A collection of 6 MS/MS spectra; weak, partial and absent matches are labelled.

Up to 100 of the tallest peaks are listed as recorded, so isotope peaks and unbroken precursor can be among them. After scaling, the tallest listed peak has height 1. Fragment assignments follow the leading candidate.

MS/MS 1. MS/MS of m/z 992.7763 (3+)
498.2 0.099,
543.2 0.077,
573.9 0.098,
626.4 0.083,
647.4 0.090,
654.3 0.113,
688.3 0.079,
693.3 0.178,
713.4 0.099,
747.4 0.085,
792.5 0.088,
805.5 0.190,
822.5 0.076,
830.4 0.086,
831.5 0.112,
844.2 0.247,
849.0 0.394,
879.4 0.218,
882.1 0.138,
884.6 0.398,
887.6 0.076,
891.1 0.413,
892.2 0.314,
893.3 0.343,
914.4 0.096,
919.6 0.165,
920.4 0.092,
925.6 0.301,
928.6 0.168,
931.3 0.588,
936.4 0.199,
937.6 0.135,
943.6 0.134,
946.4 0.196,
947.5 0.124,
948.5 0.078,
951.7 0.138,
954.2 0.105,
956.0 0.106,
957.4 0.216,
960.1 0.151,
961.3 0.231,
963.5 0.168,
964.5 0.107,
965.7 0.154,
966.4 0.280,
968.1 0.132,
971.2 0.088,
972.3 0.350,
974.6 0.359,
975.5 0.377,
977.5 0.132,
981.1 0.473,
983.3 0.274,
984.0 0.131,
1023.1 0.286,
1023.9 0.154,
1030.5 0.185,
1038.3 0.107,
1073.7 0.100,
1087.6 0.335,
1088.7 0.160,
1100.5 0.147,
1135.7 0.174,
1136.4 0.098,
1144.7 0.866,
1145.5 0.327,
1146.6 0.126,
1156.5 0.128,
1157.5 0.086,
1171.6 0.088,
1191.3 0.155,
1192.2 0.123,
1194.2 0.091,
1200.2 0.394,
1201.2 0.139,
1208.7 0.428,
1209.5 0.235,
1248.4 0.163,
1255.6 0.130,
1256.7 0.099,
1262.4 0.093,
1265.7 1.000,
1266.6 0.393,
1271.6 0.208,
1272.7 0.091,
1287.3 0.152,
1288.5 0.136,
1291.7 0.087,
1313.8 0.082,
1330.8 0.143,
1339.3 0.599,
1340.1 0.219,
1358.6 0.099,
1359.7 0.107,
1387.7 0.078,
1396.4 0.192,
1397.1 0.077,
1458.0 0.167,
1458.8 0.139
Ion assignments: y(6) = 831.5 | y(13)++ = 805.5 | y(14)++ = 849.0 | y(15)++ = 884.6 | y(17)++ = 1023.1 | y(18)++ = 1087.6 | y(19)++ = 1144.7 | y(20)++ = 1208.7 | y(21)++ = 1265.7 | y(22)++ = 1339.3 | y(22)+++ = 893.3 | y(23)++ = 1396.4 | b(6) = 688.3 | b(5)-NH3 = 543.2 | b(8)-NH3 = 914.4 | b(8) or y(23)+++ = 931.3
Putative IDs:
* ALNFNQNENYASTTNFGEEYDHLQR via the M+1 peak	0.50
* ALNFNQN[+0.9840]ENYASTTNFGEEYDHLQR	0.25
* ALNFNQNEN[+0.9840]YASTTNFGEEYDHLQR	0.10
* ALNFN[+0.9840]QNENYASTTNFGEEYDHLQR	0.05
The extra dalton could be deamidation or an isotope peak.

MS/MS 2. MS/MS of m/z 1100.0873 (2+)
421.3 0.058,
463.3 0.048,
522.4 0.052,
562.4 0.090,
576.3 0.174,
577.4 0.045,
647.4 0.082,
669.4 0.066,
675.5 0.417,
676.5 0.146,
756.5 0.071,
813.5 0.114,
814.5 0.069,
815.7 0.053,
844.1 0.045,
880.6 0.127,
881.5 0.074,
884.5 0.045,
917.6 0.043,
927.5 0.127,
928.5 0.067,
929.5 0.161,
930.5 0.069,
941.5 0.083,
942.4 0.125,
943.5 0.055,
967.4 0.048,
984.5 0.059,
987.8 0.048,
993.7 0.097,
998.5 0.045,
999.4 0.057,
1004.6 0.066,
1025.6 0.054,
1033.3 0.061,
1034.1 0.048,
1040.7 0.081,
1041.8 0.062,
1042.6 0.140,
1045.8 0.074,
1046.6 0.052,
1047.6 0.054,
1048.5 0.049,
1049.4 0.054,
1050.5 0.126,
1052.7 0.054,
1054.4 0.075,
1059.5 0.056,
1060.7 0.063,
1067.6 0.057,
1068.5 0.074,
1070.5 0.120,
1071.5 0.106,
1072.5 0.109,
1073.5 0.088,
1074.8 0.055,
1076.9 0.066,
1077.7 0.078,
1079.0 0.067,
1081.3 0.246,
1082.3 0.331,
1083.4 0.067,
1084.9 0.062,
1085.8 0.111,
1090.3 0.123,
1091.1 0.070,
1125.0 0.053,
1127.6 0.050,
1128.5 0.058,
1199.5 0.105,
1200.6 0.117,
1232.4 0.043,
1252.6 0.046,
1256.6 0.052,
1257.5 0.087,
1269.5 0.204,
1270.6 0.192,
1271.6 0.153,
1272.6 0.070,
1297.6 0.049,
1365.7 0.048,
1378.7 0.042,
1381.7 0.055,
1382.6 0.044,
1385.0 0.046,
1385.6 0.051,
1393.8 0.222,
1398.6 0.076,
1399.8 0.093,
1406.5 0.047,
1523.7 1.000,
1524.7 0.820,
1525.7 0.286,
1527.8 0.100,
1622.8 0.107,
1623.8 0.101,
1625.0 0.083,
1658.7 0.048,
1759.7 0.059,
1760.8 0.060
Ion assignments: y(10) = 1047.6 | y(12) = 1297.6 | y(14) = 1523.7 | y(15) = 1622.8 | y(16)++ = 880.6 | y(18)++ = 993.7 | y(19)++ = 1050.5 | b(5) = 576.3 | b(6) = 675.5 | b(12) = 1378.7 | b(4)-H2O = 421.3 | a(6) = 647.4 | b(5) M+1 = 577.4 | b(6) M+1 = 676.5 | y(14) M+1 = 1524.7 | y(15) M+1 = 1623.8
Putative IDs:
* VILLHVPESYINATTMSPGR via the M+1 peak	0.90
Matched intensity: 33%
Bond coverage: 8 of 19
Order taken from the database: P7-E8, S9-Y10, I11-N12, A13-R20

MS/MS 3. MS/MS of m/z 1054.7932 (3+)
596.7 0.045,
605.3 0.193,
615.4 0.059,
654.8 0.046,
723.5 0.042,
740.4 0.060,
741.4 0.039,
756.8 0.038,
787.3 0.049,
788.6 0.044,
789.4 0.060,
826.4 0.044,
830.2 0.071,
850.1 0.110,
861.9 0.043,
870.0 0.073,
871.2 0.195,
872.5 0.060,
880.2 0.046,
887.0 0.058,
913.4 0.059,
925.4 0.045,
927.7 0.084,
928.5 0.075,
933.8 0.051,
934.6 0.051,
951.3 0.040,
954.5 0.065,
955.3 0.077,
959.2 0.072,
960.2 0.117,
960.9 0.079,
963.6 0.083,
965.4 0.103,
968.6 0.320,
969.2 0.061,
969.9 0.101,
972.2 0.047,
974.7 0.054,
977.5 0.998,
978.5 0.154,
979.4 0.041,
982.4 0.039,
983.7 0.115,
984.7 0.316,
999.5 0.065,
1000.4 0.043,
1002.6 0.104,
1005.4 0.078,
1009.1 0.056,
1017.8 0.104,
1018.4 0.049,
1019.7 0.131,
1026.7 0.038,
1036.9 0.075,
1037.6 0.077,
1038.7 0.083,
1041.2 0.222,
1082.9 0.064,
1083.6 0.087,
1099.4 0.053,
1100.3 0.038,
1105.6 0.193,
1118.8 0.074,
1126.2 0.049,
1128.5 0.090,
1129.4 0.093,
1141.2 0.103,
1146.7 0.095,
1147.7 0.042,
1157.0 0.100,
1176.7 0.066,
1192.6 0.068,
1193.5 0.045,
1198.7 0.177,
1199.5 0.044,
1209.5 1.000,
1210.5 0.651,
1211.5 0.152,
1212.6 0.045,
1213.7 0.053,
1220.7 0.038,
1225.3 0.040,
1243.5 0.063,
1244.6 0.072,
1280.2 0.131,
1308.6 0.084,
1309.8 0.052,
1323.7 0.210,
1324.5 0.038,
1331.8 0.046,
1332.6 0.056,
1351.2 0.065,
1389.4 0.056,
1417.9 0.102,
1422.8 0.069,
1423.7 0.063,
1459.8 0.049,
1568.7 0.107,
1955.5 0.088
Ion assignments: y(6) = 740.4 | y(7) = 871.2 | y(8) = 999.5 | y(10) = 1209.5 | y(11) = 1308.6 | y(16)++ = 960.2 | y(17)++ = 1017.8 | y(18)++ = 1099.4 | y(19)++ = 1157.0 | y(20)++ = 1213.7 | b(8) = 965.4 | b(9) = 1128.5 | b(10) = 1243.5 | b(13)++ = 789.4 | b(15)++ = 927.7 | b(16)++ = 977.5 | b(19)++ = 1146.7 | b(22)++ = 1351.2 | y(13)-NH3 = 1568.7 | b(16)-H2O++ = 968.6 | y(10)++ or b(5)-NH3 = 605.3 | b(7) or y(14)++ = 850.1 | y(8) M+1 = 1000.4 | y(10) M+1 = 1210.5
Putative IDs:
* YSQKDDLDYN[+0.9840]GYNYNVPLQMYDNNSK	0.80
* YSQKDDLDYNGYN[+0.9840]YNVPLQMYDNNSK	0.05
* YSQKDDLDYNGYNYN[+0.9840]VPLQMYDNNSK	0.05
The doubt is over which residue is modified.

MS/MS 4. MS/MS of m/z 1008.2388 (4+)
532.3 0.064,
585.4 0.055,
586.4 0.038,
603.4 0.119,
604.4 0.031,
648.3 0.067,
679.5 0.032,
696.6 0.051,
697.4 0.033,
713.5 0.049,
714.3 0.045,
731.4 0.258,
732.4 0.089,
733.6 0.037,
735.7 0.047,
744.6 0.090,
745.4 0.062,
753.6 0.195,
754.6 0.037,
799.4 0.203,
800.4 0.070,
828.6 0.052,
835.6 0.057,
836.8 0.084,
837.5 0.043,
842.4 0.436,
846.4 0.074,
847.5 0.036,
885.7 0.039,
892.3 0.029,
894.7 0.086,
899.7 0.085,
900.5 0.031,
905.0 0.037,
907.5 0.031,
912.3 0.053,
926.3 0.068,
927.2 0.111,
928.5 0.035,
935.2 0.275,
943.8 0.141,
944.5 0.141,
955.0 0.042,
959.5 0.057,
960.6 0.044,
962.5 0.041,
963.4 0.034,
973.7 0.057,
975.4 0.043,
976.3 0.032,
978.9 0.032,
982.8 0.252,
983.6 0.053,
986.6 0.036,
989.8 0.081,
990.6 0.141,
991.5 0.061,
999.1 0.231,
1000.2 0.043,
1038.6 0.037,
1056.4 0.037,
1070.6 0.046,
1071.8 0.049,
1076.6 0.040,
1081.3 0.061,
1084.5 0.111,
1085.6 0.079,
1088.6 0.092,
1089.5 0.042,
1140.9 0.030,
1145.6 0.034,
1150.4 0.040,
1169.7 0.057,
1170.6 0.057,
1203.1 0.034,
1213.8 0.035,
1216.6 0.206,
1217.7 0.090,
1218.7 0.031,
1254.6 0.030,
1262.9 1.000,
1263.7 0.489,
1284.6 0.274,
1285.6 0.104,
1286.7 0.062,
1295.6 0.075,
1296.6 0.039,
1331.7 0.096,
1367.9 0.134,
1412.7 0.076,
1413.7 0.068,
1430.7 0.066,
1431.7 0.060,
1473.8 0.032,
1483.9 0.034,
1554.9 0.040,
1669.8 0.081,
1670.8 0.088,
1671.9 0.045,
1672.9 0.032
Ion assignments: y(9) = 944.5 | y(23)++ = 1262.9 | y(23)+++ = 842.4 | y(27)++ = 1473.8 | b(11) = 1084.5 | b(13) = 1295.6 | b(15)++ = 753.6 | b(18)++ = 894.7 | b(19)-H2O++ = 935.2 | b(27)+++ or b(19)++ = 943.8 | b(11) M+1 = 1085.6 | b(13) M+1 = 1296.6
Putative IDs:
* GVVDRDSGPSNPNPIPQGVTNQQSLNREESPNN[+0.9840]ATSPR	0.10
* GVVDRDSGPSNPNPIPQ[+0.9840]GVTNQQSLNREESPNNATSPR	0.05
* GVVDRDSGPSNPNPIPQGVTNQQSLNREESPN[+0.9840]NATSPR	0.05
* GVVDRDSGPSNPN[+0.9840]PIPQGVTNQQSLNREESPNNATSPR	0.05
The doubt is over which residue is modified.

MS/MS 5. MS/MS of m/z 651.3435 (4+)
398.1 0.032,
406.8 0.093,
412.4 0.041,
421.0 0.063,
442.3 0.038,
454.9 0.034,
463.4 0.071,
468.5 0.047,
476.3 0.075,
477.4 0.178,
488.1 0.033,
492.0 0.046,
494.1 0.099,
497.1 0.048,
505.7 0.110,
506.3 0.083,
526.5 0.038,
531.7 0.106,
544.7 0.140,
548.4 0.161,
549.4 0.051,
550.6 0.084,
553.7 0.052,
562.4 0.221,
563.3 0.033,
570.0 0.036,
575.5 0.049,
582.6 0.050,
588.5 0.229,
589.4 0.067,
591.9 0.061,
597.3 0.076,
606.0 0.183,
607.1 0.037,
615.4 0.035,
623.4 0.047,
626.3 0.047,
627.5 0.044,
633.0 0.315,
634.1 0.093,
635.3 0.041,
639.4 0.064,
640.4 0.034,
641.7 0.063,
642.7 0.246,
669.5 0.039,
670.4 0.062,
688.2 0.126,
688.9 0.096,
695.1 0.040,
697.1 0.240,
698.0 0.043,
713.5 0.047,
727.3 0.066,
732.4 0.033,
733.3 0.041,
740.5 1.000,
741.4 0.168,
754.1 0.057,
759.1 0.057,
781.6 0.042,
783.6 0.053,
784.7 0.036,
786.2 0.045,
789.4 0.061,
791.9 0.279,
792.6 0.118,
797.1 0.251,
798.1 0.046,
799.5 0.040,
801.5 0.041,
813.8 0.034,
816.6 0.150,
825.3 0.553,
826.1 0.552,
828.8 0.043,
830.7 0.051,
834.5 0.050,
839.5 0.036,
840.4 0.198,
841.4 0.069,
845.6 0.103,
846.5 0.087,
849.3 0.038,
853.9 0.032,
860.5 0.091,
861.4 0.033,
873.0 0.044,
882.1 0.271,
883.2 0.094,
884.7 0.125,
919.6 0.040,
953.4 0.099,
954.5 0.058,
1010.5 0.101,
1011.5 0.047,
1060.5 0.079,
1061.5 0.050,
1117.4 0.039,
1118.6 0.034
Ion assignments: y(11)++ = 633.0 | y(12)++ = 697.1 | y(13)++ = 740.5 | y(13)+++ = 494.1 | y(15)++ = 825.3 | y(16)++ = 882.1 | y(16)+++ = 588.5 | y(21)+++ = 792.6 | b(7) = 840.4 | b(8) = 953.4 | b(8)++ = 477.4 | b(9) = 1010.5 | b(10)++ = 562.4 | b(11)++ = 606.0 | y(7)-H2O = 860.5 | b(7) M+1 = 841.4 | b(8) M+1 = 954.5 | b(9) M+1 = 1011.5
Putative IDs:
* LNYHQALLGLSQN[+0.9840]GVDILDFKDK	0.90
* LNYHQALLGLSQ[+0.9840]NGVDILDFKDK	0.10
The doubt is over which residue is modified.
Mass error: +0.4 ppm
Matched intensity: 40%
Bond coverage: 7 of 22
Order taken from the database: L1-N2, Y3-L7, N13-K23

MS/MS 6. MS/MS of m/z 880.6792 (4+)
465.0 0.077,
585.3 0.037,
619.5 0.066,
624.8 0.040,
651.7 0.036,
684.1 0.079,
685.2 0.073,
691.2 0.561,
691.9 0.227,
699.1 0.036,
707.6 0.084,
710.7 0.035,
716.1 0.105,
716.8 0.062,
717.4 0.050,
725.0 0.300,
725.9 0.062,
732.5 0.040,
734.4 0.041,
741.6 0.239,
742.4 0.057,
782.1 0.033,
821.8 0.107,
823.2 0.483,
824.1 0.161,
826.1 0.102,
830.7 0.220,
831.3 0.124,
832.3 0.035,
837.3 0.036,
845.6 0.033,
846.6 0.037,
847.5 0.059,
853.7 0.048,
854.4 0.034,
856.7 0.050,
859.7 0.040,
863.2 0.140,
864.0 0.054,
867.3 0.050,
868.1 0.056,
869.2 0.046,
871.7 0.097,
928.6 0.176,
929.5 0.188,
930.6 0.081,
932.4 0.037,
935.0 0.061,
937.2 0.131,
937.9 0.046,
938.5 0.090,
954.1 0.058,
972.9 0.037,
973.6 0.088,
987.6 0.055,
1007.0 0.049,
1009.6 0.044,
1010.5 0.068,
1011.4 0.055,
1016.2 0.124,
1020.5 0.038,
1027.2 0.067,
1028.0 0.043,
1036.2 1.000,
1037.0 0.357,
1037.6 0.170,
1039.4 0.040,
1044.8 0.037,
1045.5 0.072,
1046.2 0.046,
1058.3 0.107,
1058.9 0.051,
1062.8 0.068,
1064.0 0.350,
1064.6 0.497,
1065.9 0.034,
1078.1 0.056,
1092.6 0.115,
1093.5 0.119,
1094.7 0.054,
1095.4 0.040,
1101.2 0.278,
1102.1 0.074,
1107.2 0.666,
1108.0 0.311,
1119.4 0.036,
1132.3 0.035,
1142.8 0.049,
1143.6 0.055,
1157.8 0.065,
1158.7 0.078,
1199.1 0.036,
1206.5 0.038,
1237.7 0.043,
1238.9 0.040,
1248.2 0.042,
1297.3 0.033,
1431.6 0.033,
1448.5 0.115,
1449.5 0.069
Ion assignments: y(7) = 732.5 | y(8) = 831.3 | y(9) = 928.6 | y(14)++ = 741.6 | y(15)++ = 823.2 | y(17)++ = 937.2 | y(18)++ = 987.6 | y(19)++ = 1036.2 | y(19)+++ = 691.2 | y(24)+++ = 863.2 | y(28)+++ = 1016.2 | y(30)+++ = 1064.0 | y(31)+++ = 1107.2 | b(9) = 932.4 | b(14) = 1448.5 | b(14)++ = 725.0 | y(8) M+1 = 832.3 | b(14) M+1 = 1449.5
Putative IDs:
* SLEGSENSKGTDNEPTDLYDEPLVPVSSKPSVK via the M+1 peak	0.65
* SLEGSENSKGTDN[+0.9840]EPTDLYDEPLVPVSSKPSVK	0.10
The extra dalton could be deamidation or an isotope peak.

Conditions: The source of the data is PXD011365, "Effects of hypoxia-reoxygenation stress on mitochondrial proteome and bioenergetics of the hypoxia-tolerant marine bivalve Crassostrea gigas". Origin (species): Magallana gigas. enzyme=trypsin. MS2 resolution: low (0.5 m/z tolerance).